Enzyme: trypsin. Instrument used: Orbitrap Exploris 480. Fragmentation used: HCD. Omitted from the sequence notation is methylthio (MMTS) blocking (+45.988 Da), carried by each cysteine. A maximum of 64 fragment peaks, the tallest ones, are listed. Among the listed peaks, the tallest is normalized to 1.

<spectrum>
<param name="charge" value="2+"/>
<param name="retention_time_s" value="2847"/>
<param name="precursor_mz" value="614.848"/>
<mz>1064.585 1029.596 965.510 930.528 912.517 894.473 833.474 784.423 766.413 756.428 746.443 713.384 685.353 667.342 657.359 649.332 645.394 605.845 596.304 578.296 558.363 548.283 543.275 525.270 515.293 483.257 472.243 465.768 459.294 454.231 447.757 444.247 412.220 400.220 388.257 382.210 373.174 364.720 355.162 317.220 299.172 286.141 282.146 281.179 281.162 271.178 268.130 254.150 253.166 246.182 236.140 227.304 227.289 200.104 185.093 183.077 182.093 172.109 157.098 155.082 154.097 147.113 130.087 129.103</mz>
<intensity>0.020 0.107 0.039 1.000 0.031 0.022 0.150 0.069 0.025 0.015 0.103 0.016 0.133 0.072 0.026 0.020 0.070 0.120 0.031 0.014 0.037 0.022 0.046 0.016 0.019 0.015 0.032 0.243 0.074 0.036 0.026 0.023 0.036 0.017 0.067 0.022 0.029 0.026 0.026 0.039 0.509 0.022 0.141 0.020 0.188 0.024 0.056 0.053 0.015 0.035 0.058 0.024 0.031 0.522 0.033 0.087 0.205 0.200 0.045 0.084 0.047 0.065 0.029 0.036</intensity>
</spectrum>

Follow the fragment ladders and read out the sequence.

A neutral mass of 1227.681 Da follows from the precursor at m/z 614.848 with charge 2+.

y series read C-terminus first; origin at water plus a proton (19.018):
y1 147.113: +128.095 = K
y2 246.182: +99.069 = V
y3 317.220: +71.038 = A
y4 388.257: +71.037 = A
y5 459.294: +71.037 = A
y6 558.363: +99.069 = V
y7 645.394: +87.031 = S
y8 746.443: +101.049 = T
y9 833.474: +87.031 = S
y10 930.528: +97.054 = P
y11 1029.596: +99.068 = V
Delta (MH+ - last y): 199.09 = tentatively A + Q, order unknown

Here is the b series, read from the N-terminus and starting from a proton (1.007):
b2 200.104: +199.097 = tentatively A + Q, order unknown
b3 299.172: +99.068 = V
b5 483.257: +184.085 = tentatively P + S, order unknown

Putting the steps together: (199.097 Da)VPSTSVAAAVK. This is not a full sequence.

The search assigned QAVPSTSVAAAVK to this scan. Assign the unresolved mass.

199.097 = QA (calculated 199.096)
The whole peptide comes to 1227.682 Da, against 1227.681 measured.

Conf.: 99%
Fragment annotation: {"y1-H2O": 129.103, "y1-NH3": 130.087, "y1": 147.113, "PS-CO internal": 157.098, "a2": 172.109, "b2-H2O": 182.093, "b2-NH3": 183.077, "PS internal": 185.093, "b2": 200.104, "y2": 246.182, "PST-H2O internal": 268.130, "a3": 271.178, "b3-H2O": 281.162, "b3-NH3": 282.146, "PST internal": 286.141, "b3": 299.172, "y3": 317.220, "y8-H2O^2+": 364.720, "PSTS internal": 373.174, "y4": 388.257, "y5": 459.294, "y10^2+": 465.768, "PSTSV internal": 472.243, "b5": 483.257, "PSTSVA internal": 543.275, "y6": 558.363, "p-H2O^2+": 605.845, "y7": 645.394, "y8": 746.443, "y9": 833.474, "b10-H2O": 894.473, "y10-H2O": 912.517, "y10": 930.528, "b11-H2O": 965.510, "y11": 1029.596, "b12-H2O": 1064.585}